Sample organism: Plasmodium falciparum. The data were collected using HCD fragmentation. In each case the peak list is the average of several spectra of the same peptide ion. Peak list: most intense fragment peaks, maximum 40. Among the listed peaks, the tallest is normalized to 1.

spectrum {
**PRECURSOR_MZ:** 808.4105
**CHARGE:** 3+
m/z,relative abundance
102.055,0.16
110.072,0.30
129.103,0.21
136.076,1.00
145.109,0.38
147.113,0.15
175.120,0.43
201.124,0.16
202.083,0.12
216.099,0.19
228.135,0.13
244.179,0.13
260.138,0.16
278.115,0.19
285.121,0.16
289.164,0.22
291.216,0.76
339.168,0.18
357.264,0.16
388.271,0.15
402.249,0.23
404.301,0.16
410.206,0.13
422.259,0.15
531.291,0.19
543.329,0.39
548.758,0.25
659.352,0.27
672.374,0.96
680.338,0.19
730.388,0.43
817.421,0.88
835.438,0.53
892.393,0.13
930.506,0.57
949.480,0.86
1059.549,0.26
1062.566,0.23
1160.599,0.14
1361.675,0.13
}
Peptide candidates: {"(itraq4)-VLGEEYNISNTELSAQEINR": "99%"}
Elemental formula: C100[13C]3H167N28[15N]O38
Calculated monoisotopic mass: 2422.2098 Da
Bond coverage: 17 of 19
Order not shown by the fragments: G3-E4, S9-N10
Fragment annotation:
m/z 175.120: y1
m/z 289.164: y2
m/z 402.249: y3
m/z 531.291: y4
m/z 659.352: y5
m/z 730.388: y6
m/z 817.421: y7
m/z 930.506: y8
m/z 1059.549: y9
m/z 1160.599: y10
m/z 1361.675: y12
m/z 244.179: b1
m/z 357.264: b2
m/z 543.329: b4
m/z 672.374: b5
m/z 835.438: b6
m/z 949.480: b7
m/z 1062.566: b8
m/z 201.124: internal-IS
m/z 202.083: internal-SN
m/z 216.099: internal-NT
m/z 228.135: internal-NI
m/z 278.115: internal-YN
m/z 102.055: immonium E
m/z 136.076: immonium Y
m/z 145.109: cleaved tag